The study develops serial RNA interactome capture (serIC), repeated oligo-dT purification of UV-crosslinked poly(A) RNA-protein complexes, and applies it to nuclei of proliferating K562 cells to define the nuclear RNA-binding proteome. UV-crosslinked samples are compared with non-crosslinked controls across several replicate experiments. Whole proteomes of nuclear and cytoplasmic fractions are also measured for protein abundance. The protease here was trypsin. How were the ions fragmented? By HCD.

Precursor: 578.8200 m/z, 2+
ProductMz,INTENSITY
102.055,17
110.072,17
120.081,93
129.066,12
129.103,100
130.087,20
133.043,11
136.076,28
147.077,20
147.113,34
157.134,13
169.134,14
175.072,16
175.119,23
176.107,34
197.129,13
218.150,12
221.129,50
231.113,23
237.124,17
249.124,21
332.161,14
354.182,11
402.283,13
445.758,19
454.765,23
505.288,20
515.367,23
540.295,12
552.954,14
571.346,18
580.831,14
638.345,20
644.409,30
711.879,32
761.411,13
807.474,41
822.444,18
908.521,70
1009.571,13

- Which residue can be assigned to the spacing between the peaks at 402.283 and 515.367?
  Measured gap 113.084 versus residue mass 113.084: a match to leucine or isoleucine (L/I).

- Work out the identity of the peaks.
  147.11 -> y(1); 402.28 -> y(3); 515.37 -> y(4); 644.41 -> y(5); 807.47 -> y(6); 908.52 -> y(7); 454.77 -> y(7)++; 1009.57 -> y(8); 505.29 -> y(8)++; 249.12 -> b(2); 129.10 -> y(1)-H2O; 130.09 -> y(1)-NH3; 445.76 -> y(7)-H2O++; 231.11 -> b(2)-H2O; 332.16 -> b(3)-H2O; 221.13 -> a(2); 102.06 -> E immonium; 120.08 -> F immonium; 136.08 -> Y immonium

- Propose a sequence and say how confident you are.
  FTTYEIRVK [very strong, 99%]

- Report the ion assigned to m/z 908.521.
  The ion y(7) gives the peak at m/z 908.521; it corresponds to the last 7 residues (TYEIRVK), charge 1+.

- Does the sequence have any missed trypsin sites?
  Missed after R7; count 1.

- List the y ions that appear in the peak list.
  y1, y3, y4, y5, y6, y7 and y8.

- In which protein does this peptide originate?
  Sorting nexin-3 (SNX3, O60493), residues 46 to 54.